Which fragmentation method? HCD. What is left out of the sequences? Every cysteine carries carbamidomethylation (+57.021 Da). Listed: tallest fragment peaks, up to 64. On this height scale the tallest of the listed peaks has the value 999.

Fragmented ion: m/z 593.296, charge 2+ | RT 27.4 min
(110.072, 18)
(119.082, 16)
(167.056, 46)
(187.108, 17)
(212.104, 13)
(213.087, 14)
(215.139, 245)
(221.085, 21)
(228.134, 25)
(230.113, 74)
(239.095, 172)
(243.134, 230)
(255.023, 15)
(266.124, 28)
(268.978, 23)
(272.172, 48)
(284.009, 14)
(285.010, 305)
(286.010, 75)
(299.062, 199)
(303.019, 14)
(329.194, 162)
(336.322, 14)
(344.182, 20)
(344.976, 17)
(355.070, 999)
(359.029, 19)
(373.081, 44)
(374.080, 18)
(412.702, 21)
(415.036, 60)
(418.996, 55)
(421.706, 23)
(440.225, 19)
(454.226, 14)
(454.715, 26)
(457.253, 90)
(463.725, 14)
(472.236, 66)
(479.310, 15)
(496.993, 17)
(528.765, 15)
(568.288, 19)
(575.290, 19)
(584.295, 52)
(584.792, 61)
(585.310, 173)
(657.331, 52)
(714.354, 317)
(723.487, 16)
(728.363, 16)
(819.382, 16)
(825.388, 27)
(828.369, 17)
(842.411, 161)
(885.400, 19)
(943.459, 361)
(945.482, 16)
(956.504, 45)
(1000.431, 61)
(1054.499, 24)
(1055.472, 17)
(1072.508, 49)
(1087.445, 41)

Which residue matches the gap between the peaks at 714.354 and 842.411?
Between the peaks lies a gap of 128.057, matching glutamine (Q), for which the residue mass is 128.059.

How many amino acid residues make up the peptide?
Its length is 10 residues.

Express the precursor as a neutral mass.
In daltons, 1184.577, from (m/z − 1.00728) × 2.

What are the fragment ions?
272.172 y2, 329.194 y3, 457.253 y4, 585.310 y5, 714.354 y6, 842.411 y7, 421.706 y7++, 943.459 y8, 1072.508 y9, 243.134 b2, 344.182 b3, 472.236 b4, 440.225 y4-NH3, 568.288 y5-NH3, 825.388 y7-NH3, 412.702 y7-H2O++, 463.725 y8-NH3++, 1054.499 y9-H2O, 1055.472 y9-NH3, 454.226 b4-H2O, 215.139 a2, 584.295 precursor-H2O++, 212.104 int(TQ-H2O), 230.113 int(TQ), 584.792 precursor-H2O++ isotope

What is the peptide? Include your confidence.
LETQEQQGPR
Conf.: 99%

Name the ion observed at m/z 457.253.
The peak at m/z 457.253 is y4: the last 4 residues (QGPR), charge 1+.

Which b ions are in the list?
b2, b3 and b4.

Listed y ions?
y2, y3, y4, y5, y6, y7, y8 and y9.

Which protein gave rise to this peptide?
Fanconi anemia group G protein (FANCG, O15287), residues 104 to 113.